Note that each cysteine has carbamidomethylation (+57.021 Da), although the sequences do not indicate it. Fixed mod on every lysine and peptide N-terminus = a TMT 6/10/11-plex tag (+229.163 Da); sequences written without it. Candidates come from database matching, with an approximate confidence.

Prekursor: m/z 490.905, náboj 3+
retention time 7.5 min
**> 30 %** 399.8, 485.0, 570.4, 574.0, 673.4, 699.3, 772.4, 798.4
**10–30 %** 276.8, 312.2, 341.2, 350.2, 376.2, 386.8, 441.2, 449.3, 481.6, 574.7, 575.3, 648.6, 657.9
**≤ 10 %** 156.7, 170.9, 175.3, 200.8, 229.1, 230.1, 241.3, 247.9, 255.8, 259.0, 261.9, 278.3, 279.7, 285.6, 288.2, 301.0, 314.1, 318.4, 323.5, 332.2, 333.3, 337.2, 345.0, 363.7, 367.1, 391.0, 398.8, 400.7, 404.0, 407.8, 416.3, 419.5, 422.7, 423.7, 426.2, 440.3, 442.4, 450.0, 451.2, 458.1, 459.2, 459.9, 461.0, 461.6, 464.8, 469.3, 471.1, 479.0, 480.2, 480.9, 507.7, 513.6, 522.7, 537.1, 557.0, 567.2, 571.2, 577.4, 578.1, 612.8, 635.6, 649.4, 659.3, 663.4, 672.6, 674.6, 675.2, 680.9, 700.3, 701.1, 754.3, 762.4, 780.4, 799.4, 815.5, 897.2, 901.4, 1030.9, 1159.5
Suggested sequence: DNDVVEEEHR - 99%
Modifications: only the fixed ones
Molecular formula: C57[13C]4H96N17[15N]O24
Backbone bonds with an ion: 9 of 9
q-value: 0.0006
Protein match: Serine/threonine-protein phosphatase 4 regulatory subunit 1 (Ppp4r1, Q8K2V1)
Protein positions: 352-361
Taxon: Mus musculus
Measured neutral mass: 1469.693 Da
Peak assignments: 156.7 = y2²⁺, 312.2 = y2, 341.2 = y5-H2O²⁺, 350.2 = y5²⁺, 376.2 = y9³⁺, 386.8 = b5²⁺, 399.8 = y6²⁺, 441.2 = y3, 449.3 = y7²⁺, 459.2 = b2, 485.0 = parent-H2O³⁺, 570.4 = y4, 571.2 = y4 iso1, 648.6 = b9²⁺, 673.4 = b4, 699.3 = y5, 700.3 = y5 iso1, 772.4 = b5, 798.4 = y6, 799.4 = y6 iso1, 901.4 = b6, 1159.5 = b8

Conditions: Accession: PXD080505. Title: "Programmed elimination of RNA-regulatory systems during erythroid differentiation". The study's record names Homo sapiens and Mus musculus. Sample details: material: sorted blood reticulocytes; method: TMT multiplexed, SPS-MS3 with FAIMS; fraction: BPRP fraction 01. The peptides result from digestion with trypsin. Fragmentation type: CID. Fragments were measured at unit resolution, so match them within 0.5 m/z.